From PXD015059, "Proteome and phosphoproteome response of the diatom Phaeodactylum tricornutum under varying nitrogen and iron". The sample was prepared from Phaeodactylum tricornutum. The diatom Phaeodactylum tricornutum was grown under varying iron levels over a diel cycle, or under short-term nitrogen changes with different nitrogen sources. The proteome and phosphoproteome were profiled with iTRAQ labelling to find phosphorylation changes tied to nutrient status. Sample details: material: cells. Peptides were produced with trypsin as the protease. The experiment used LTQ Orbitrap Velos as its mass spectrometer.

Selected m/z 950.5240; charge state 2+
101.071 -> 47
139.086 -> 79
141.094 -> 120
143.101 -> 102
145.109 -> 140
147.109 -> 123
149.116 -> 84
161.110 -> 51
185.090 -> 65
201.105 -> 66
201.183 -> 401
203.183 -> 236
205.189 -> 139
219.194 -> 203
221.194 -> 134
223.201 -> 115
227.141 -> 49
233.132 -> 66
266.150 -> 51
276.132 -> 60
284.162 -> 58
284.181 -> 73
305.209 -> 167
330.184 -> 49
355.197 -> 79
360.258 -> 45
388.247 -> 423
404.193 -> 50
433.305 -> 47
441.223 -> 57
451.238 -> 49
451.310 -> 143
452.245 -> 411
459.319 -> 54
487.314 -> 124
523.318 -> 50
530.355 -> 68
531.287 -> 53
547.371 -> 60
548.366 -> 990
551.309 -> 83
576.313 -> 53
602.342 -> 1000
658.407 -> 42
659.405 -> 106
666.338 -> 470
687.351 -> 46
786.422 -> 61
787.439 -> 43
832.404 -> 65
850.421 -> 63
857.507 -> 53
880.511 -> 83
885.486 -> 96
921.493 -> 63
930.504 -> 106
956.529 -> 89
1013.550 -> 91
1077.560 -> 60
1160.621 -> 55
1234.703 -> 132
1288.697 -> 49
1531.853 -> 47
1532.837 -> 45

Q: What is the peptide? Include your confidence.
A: [iTRAQ8plex]-M[Oxidation]VDPSVAGFQPK[iTRAQ8plex]
Confidence: 0.99

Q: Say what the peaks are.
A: y(1) +K[iTRAQ8plex] (451.31) | y(2) +P (548.37) | y(5) +GFQ (880.51) | y(9) (1234.70) | b(1) +[iTRAQ8plex]-M[Oxidation] (452.25) | b(2) +V (551.31) | b(3) +D (666.34) | b(5) +PS (850.42) | y(1)-H2O (433.31) | y(2)-H2O (530.36) | y(3)-NH3 (659.41) | b(2)-CH4SO (487.31) | b(3)-CH4SO (602.34) | b(5)-CH4SO (786.42) | b(5)-H2O (832.40) | b(6)-CH4SO (885.49) | b(7)-CH4SO (956.53) | b(8)-CH4SO (1013.55) | b(9)-CH4SO (1160.62) | a(2) (523.32) | AGF internal (276.13) | PSVA internal (355.20) | imm(Q) (101.07) | whole tag (305.21)

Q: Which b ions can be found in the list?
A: b1, b2, b3 and b5.

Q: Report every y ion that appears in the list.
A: y1, y2, y5 and y9.

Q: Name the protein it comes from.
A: Carbamoyl phosphate synthase arginine-specific large chain (PHATRDRAFT_24195, B7GEG8), residues 769 to 780.

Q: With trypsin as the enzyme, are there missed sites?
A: No missed cleavages.